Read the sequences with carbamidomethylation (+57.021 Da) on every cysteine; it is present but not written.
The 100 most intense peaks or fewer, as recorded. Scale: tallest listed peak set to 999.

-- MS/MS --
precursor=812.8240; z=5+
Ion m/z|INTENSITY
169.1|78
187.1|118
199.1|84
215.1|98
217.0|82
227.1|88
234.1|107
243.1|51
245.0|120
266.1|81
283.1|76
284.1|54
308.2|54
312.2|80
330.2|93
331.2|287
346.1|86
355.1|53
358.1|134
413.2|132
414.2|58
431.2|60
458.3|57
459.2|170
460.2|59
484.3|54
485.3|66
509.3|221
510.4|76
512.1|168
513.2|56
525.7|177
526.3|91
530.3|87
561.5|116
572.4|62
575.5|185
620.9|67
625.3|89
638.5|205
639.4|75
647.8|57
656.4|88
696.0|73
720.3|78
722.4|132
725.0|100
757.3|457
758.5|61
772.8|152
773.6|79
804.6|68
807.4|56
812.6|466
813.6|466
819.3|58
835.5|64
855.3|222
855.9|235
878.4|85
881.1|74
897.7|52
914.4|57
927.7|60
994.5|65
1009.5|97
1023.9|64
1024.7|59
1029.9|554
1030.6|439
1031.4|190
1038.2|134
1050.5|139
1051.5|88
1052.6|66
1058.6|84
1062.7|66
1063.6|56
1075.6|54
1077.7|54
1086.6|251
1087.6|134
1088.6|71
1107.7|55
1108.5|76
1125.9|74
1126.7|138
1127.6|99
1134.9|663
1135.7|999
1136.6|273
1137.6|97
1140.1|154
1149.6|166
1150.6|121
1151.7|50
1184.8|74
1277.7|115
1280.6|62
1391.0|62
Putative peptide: LTDELAPPK(+8)PPLPEGEVPPPR(+10)PPPPEEK(+8)DEEFPEQK(+8)
Estimated confidence: 0.99
Precursor error: +0.4 ppm | Bonds covered: 14 of 35 | Stretches of unproven order: L1-T2, P7-L12, P13-V17, P20-E26, E27-D29, P33-E34, Q35-K36
Ion assignments:
a2	187.1
b2	215.1
y2-NH3	266.1
y2	283.1
b3-H2O	312.2
b3	330.2
b4	459.2
b4 iso1	460.2
y4	509.3
y4 iso1	510.4
b5	572.4
b6-H2O	625.3
y10++	647.8
y5	656.4
b7-H2O	722.4
y18+++	725.0
y19+++	757.3
y7	914.4
y27+++ or y8	1029.9
y17++	1038.2
y18++	1086.6
y19++	1134.9
y30+++	1140.1
b11-H2O	1149.6
b11-H2O iso1	1150.6
y22++ or y10-NH3	1277.7
b12	1280.6
y24++	1391.0

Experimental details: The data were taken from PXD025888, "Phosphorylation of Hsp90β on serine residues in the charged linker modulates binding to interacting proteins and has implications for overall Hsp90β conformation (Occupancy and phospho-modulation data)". Species: Homo sapiens. Spectra were acquired on Orbitrap Fusion. The fragment scans are low resolution (about ±0.5 m/z).